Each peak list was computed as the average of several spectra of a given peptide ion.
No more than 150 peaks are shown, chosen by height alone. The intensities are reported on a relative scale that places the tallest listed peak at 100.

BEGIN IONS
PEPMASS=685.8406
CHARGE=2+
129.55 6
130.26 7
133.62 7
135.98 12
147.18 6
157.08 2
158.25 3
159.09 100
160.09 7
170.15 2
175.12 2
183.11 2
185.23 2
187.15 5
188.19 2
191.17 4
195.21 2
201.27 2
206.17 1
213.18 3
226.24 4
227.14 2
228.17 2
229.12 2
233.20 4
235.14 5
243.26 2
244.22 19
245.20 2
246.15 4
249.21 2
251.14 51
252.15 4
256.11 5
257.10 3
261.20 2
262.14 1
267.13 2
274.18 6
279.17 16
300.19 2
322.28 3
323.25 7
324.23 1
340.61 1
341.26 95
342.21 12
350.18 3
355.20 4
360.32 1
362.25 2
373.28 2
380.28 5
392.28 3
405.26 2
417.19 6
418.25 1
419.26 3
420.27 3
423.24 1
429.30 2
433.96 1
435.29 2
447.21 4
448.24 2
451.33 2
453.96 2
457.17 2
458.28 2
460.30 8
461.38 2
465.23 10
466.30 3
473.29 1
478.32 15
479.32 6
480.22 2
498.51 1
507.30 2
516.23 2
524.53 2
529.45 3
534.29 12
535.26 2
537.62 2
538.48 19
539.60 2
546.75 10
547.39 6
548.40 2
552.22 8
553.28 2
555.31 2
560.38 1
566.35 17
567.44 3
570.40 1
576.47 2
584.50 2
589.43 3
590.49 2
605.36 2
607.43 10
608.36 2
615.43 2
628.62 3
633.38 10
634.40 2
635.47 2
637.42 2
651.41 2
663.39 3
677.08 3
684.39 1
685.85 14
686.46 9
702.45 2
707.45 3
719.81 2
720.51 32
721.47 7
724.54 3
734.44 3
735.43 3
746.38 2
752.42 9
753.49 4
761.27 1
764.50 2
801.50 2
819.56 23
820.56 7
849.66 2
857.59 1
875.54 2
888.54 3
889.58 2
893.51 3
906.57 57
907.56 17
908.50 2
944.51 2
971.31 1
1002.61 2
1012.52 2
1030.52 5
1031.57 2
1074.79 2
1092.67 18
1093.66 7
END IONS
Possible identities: {"DYWSVLEHPPK": 0.99}
Modifications: none
Elemental formula: C65H91N15O18
Monoisotopic mass: 1369.6667 Da
Intensity explained: 64%
Interpreted peaks: Y immonium at 135.98, y1 at 147.18, W immonium at 159.09, y2-18 at 226.24, y2 at 244.22, a2 at 251.14, b2 at 279.17, y3-18 at 323.25, y3 at 341.26, b3-18 at 447.21, y4-18 at 460.30, y4-18 iso1 at 461.38, b3 at 465.23, b3 iso1 at 466.30, y4 at 478.32, y4 iso1 at 479.32, b4-18 at 534.29, y9^2+ at 546.75, b4 at 552.22, b4 iso1 at 553.28, y5-18 at 589.43, y5 at 607.43, y5 iso1 at 608.36, b5-18 at 633.38, b5-18 iso1 at 634.40, b5 at 651.41, y6 at 720.51, y6 iso1 at 721.47, b6 at 764.50, y7-18 at 801.50, y7 at 819.56, y7 iso1 at 820.56, y8-18 at 888.54, b7 at 893.51, y8 at 906.57, y8 iso1 at 907.56, b8 at 1030.52, b8 iso1 at 1031.57, y9 at 1092.67, y9 iso1 at 1093.66

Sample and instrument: The sample was prepared from Zea mays. Ions fragmented via HCD. Expect fragment mass errors of up to 0.5 m/z.